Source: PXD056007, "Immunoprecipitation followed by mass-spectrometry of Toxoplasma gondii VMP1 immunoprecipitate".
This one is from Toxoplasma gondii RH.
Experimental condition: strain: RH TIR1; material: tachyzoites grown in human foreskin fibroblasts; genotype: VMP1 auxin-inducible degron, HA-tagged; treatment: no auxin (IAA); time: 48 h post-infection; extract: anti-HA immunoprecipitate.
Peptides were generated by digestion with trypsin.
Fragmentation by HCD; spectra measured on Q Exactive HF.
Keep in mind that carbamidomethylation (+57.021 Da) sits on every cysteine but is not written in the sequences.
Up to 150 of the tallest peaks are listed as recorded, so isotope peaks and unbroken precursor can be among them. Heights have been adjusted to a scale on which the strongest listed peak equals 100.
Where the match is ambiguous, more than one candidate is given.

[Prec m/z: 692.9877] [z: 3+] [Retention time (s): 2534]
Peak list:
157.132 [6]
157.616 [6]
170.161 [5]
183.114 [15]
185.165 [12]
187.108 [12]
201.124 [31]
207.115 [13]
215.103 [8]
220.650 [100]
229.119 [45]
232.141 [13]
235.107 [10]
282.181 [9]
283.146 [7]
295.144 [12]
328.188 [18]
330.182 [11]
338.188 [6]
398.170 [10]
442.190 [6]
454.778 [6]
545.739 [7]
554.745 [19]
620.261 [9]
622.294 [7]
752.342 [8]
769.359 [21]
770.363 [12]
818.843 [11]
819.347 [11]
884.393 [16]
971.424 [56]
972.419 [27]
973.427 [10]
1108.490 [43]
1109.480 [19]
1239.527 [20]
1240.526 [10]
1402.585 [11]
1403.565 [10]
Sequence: LDVLSFYMHSDFFNEGR
Est. probability: 99%
Calculated mass: 2075.9411 Da | Precursor error: +0.1 ppm | Backbone bonds with an ion: 11 of 16 | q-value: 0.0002 | Protein match: Rhoptry kinase family protein ROP39 (BN1205_072800, V4Z9F7) | Protein's organism: Toxoplasma gondii | Measured neutral mass: 2075.941 Da | Stretches of unproven order: L1-D2, S5-F6, F13-E15, G16-R17
Peak assignments: 971.42 y8, 229.12 b2, 1108.49 y9, 201.12 a2, 972.42 y8 iso1, 769.36 y6, 1239.53 y10, 554.75 y9^2+, 328.19 b3, 884.39 y7, 207.12 SF-28 internal, 232.14 y2, 295.14 FF internal, 770.36 y6 iso1, 187.11 DV-28 internal, 818.84 y13^2+, 1402.59 y11, 819.35 y13^2+ iso1, 1240.53 y10 iso1, 398.17 SFY internal, 973.43 y8 iso2, 235.11 SF internal, 620.26 y10^2+, 215.10 DV internal, 752.34 y6-17, 545.74 y9-18^2+, 622.29 y5